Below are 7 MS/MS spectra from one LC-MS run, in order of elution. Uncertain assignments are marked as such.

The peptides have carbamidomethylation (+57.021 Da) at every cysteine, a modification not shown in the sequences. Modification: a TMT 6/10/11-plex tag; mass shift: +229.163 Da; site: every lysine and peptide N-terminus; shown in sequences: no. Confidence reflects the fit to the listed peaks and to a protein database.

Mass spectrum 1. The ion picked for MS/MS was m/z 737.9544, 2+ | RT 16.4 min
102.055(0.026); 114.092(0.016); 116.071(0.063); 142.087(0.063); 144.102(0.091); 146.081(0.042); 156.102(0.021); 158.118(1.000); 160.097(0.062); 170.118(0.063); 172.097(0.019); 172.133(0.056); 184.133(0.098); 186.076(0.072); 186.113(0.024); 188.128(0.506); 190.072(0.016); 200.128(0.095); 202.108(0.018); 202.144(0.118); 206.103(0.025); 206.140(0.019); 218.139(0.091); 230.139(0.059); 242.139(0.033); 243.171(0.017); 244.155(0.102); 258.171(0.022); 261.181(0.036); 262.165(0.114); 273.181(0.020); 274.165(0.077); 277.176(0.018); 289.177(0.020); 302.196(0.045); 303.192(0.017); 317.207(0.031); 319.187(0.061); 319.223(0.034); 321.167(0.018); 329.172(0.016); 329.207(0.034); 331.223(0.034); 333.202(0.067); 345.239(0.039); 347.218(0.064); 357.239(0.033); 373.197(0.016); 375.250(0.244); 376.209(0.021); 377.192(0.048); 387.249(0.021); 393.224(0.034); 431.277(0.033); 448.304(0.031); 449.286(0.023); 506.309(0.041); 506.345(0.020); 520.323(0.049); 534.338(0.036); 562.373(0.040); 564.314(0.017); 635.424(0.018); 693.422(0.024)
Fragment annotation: nothing assigned
Matches: unassigned

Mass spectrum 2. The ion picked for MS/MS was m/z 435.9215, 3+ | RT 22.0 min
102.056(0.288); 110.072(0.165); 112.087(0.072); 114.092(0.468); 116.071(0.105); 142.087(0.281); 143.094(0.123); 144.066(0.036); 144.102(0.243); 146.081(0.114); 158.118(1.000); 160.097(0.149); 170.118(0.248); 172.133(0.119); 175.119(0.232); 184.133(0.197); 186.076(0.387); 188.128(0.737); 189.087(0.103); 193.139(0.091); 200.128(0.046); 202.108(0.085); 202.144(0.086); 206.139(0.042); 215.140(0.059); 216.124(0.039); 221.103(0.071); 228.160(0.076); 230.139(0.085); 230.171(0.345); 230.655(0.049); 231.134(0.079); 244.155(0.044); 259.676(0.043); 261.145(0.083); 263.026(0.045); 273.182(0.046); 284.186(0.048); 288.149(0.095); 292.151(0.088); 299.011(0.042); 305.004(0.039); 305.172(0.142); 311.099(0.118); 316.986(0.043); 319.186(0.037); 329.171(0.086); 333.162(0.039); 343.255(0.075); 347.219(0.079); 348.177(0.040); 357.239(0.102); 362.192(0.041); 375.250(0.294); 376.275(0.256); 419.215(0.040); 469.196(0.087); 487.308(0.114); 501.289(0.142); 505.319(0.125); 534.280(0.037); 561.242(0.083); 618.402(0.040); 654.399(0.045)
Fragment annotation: nothing assigned
Matches: no confident match

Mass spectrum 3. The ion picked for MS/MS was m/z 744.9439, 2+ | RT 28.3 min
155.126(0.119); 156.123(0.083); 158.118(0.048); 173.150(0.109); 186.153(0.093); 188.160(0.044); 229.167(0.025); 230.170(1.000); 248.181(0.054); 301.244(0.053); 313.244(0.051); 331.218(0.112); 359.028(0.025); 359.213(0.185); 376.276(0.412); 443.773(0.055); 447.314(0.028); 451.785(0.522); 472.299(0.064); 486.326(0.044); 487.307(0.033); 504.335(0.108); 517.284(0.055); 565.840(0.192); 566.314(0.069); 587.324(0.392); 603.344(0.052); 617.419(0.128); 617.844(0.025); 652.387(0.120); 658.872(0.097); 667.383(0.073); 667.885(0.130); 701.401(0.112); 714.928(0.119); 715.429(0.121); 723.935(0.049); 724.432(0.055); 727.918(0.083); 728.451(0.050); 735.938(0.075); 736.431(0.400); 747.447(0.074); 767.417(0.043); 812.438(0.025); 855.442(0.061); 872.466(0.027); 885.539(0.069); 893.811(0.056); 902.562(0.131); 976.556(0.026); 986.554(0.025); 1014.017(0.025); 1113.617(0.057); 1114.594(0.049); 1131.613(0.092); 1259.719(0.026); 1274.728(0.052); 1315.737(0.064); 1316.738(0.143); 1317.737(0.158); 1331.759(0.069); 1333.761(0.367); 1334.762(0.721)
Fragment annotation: 376.276: y1 +K | 504.335: y2 +Q | 617.419: y3 +L | 902.562: y5 +RE | 451.785: y5(2+) | 565.840: y7(2+) +ID | 359.213: b1 +E | 472.299: b2 +I | 587.324: b3 +D | 872.466: b5 +RE | 1113.617: b7 +LQ | 486.326: y2-H2O | 487.307: y2-NH3 | 728.451: y4-H2O | 885.539: y5-NH3 | 855.442: b5-NH3 | 331.218: a1 | 735.938: parent-H2O(2+) | 736.431: parent-NH3(2+) | 230.170: tag ion
Matches:
1. EIDRELQK (prob. 95%)

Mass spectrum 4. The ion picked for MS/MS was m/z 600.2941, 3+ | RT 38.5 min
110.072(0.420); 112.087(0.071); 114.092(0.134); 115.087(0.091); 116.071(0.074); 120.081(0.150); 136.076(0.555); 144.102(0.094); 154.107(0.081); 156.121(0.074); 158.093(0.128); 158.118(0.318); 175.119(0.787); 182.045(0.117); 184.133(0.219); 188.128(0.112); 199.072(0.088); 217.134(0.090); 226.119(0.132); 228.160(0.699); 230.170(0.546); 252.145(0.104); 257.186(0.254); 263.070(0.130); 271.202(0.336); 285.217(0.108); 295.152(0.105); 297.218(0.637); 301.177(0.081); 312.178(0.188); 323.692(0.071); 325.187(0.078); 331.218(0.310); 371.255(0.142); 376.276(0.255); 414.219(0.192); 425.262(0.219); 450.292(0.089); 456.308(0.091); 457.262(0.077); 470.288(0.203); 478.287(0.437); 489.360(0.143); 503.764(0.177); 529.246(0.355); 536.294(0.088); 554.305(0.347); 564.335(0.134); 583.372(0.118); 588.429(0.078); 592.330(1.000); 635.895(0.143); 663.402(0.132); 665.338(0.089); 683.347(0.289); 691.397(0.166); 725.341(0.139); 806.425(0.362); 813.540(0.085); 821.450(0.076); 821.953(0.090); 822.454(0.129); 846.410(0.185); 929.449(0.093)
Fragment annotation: 175.119: y1 +R | 312.178: y2 +H | 425.262: y3 +I | 554.305: y4 +E | 683.347: y5 +E | 846.410: y6 +Y | 331.218: b1 +T | 478.287: b2 +F | 592.330: b3 +N | 691.397: b4 +V | 806.425: b5 +D | 158.093: y1-NH3 | 295.152: y2-NH3 | 536.294: y4-H2O | 665.338: y5-H2O | 929.449: y7-CH4SO | 450.292: a2 | 564.335: a3 | 663.402: a4 | 263.070: DM[+15.9949] internal | 110.072: imm. H | 112.087: imm. R-NH3 | 120.081: imm. F | 136.076: imm. Y | 230.170: tag ion
Matches:
1. TFNVDM[+15.9949]YEEIHR (prob. 99%)

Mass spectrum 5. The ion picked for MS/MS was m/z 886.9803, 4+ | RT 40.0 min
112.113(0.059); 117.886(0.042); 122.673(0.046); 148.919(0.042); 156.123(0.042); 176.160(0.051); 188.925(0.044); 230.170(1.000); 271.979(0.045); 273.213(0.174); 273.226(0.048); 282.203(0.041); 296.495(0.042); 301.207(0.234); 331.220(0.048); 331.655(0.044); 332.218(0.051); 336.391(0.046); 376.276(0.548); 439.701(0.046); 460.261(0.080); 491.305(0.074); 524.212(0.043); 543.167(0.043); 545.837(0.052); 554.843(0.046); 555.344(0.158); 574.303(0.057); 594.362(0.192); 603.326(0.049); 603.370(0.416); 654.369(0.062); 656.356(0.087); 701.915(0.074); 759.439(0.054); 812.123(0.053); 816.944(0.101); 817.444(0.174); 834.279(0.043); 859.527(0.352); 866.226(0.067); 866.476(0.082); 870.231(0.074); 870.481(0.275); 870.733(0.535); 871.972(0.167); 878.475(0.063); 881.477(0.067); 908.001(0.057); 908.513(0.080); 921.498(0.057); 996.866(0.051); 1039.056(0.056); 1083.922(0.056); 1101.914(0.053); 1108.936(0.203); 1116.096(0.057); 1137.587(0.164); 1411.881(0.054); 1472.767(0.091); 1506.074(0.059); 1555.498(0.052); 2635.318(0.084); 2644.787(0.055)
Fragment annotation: nothing assigned
Matches: not identified

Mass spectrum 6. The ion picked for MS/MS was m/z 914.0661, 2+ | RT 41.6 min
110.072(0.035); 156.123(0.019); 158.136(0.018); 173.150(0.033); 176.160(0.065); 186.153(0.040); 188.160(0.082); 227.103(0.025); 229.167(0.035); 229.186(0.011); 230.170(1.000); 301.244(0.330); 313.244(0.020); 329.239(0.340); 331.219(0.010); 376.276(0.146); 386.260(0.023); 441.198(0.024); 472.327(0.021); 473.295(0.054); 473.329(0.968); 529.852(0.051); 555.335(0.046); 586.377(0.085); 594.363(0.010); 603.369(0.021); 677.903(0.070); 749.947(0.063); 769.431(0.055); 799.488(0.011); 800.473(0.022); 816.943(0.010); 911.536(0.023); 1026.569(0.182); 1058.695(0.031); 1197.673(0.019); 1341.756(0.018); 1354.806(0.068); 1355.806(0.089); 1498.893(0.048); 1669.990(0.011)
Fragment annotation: 376.276: y1 +K | 473.329: y2 +P | 1058.695: y5 +IKD | 529.852: y5(2+) | 1498.893: y9 | 749.947: y9(2+) | 329.239: b1 +V | 555.335: b3 +PE | 769.431: b5 +VD | 1354.806: b8 +IKD | 677.903: b8(2+) | 301.244: a1 | 227.103: PE internal | 441.198: PEVD internal | 473.295: KD internal | 586.377: DIK internal | 911.536: PEVDIK internal | 230.170: tag ion | 1355.806: b8+i
Matches:
1. VPEVDIKDPK (prob. 99%)

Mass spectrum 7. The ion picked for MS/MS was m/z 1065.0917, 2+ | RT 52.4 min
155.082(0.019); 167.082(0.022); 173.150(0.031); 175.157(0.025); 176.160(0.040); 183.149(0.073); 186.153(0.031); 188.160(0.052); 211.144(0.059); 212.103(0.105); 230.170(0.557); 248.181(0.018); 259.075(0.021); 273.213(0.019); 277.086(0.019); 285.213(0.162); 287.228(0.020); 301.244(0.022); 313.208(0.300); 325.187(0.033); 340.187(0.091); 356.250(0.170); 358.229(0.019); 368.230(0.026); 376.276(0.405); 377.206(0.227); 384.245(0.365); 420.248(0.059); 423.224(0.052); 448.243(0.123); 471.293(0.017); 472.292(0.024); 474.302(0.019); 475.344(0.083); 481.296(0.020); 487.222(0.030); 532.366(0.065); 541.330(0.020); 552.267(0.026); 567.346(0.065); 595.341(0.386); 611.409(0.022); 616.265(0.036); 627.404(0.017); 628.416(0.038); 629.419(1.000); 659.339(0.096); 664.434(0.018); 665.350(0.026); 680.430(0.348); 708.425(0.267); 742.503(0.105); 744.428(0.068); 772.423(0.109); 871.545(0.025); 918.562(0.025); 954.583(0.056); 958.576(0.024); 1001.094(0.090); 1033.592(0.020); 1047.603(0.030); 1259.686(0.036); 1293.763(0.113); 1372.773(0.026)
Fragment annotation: 376.276: y1 +K | 475.344: y2 +V | 532.366: y3 +G | 629.419: y4 +P | 742.503: y5 +L | 871.545: y6 +E | 377.206: b1 +M[+15.9949] | 448.243: b2 +A | 659.339: b4 +PN | 772.423: b5 +I | 611.409: y4-H2O | 954.583: y7-CH4SO | 1293.763: y10-CH4SO | 384.245: b2-CH4SO | 481.296: b3-CH4SO | 595.341: b4-CH4SO | 708.425: b5-CH4SO | 918.562: b7-CH4SO | 1047.603: b8-CH4SO | 420.248: a2 | 744.428: a5 | 325.187: PNI internal | 340.187: PLE internal | 487.222: PLEM[+15.9949] internal | 616.265: PLEM[+15.9949]E internal | 230.170: tag ion
Matches:
1. M[+15.9949]APNIPLEM[+15.9949]ELPGVK (prob. 99%)

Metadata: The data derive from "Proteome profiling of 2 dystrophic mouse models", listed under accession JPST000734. Species of origin: Mus musculus. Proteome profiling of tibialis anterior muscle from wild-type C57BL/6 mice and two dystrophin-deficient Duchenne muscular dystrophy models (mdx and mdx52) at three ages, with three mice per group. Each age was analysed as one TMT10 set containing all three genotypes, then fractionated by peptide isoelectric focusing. Experimental condition: strain: C57BL/6 background; material: tibialis anterior muscle; health: mixed: healthy and Duchenne muscular dystrophy models; time: 16 weeks of age; multiplexed genotypes: wild type, mdx, mdx52 (3 mice each); fraction: IEF fraction 59. Digestion enzyme: trypsin. Acquired on Q Exactive with HCD.